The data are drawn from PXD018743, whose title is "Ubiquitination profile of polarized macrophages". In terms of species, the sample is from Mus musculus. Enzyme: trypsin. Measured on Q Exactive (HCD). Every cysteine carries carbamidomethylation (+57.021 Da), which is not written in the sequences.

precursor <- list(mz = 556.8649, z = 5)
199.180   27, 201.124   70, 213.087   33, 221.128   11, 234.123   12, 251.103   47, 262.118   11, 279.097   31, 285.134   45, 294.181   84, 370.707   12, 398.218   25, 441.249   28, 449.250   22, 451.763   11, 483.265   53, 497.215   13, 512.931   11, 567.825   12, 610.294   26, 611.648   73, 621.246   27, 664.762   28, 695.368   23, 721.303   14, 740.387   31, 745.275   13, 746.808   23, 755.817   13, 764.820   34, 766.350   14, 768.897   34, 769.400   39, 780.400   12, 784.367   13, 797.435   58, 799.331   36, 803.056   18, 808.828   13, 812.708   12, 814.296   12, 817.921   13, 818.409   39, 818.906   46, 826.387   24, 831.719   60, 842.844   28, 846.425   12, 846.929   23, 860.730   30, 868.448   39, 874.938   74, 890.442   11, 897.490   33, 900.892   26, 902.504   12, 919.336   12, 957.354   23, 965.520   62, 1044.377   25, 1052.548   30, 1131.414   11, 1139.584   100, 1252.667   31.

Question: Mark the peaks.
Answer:
1139.58 y9
294.18 y2
874.94 y14++
201.12 b2
965.52 y7
831.72 y20+++
797.44 y5
483.27 y7++
285.13 int FH
769.40 y12++ M+1
764.82 b13++
768.90 y12++
213.09 int PD
1252.67 y10
860.73 y21+++
1052.55 y8
441.25 y3
610.29 int PDFHL
398.22 int FHL
695.37 y11++
755.82 b13-H2O++
497.22 int PDFH
780.40 y5-NH3
234.12 int NF-CO
814.30 b7-H2O
221.13 y3++
262.12 int NF
512.93 y12+++

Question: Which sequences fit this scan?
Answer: LSSSCCHTVPDFHLSSPAK[+114.0429]NFFK
Reliability: 99%

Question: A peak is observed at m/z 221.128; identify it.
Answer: That's y3++ at m/z 221.128, in other words the last 3 residues (FFK), charge 2+.